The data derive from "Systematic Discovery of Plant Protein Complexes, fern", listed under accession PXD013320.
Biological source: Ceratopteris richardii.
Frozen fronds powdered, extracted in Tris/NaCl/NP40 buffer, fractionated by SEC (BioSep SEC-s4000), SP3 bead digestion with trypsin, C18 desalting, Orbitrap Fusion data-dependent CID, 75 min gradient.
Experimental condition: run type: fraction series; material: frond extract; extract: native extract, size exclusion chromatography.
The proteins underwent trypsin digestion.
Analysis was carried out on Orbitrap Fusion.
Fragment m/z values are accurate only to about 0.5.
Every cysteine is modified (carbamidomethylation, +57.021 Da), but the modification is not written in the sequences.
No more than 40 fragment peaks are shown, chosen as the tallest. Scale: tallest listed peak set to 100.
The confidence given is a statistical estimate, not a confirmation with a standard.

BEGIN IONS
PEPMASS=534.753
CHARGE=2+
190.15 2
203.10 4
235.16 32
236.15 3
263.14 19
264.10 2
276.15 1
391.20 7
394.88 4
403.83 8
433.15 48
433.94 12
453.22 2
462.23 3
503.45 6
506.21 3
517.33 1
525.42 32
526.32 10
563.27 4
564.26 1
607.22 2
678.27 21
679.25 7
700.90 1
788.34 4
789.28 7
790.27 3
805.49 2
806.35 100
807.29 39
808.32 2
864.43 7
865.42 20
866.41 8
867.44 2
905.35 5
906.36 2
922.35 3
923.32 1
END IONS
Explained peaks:
806.35  y6
807.29  y6 13C
235.16  a2
525.42  precursor-H2O^2
678.27  y5
263.14  b2
403.83  y6^2
679.25  y5 13C
391.20  b3
789.28  y6-NH3
563.27  y4
788.34  y6-H2O
922.35  b7
462.23  y3
506.21  b4
790.27  y6-NH3 13C
607.22  b5
564.26  y4 13C
923.32  b7 13C
276.15  y2
Leading candidate: YVQDTWEK
Conf.: 99%
Formula: C49H69N11O16
Calculated monoisotopic mass: 1067.4924 Da
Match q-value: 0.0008
Measured neutral mass: 1067.491 Da